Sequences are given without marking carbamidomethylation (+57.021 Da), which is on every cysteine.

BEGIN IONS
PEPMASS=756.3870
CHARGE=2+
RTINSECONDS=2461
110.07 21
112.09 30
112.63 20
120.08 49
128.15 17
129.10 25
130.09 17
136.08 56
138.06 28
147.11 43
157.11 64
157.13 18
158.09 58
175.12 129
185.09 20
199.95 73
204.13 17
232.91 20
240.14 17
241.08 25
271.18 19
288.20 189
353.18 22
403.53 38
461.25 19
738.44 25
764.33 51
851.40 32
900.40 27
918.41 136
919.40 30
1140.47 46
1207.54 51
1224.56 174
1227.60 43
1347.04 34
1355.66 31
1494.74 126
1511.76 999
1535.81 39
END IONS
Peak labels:
mz,ion
175.12,y1
288.20,y2
1227.60,y10
1355.66,y11
851.40,b7
1224.56,b10
157.11,y1-H2O
158.09,y1-NH3
271.18,y2-NH3
1207.54,b10-NH3
1511.76,p
112.09,imm(R-NH3)
136.08,imm(Y)
Candidate: RQTTYSNIMELR
Certainty: probable, 90%
Next best: -
Calculated monoisotopic mass: 1510.7562 Da; Precursor mass error: +2.1 ppm; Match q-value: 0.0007

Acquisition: This one is from Schistosoma mansoni. Conditions of this sample: material: esophageal fragment; time: adult, 45 days after mouse infection. The sample was digested using trypsin.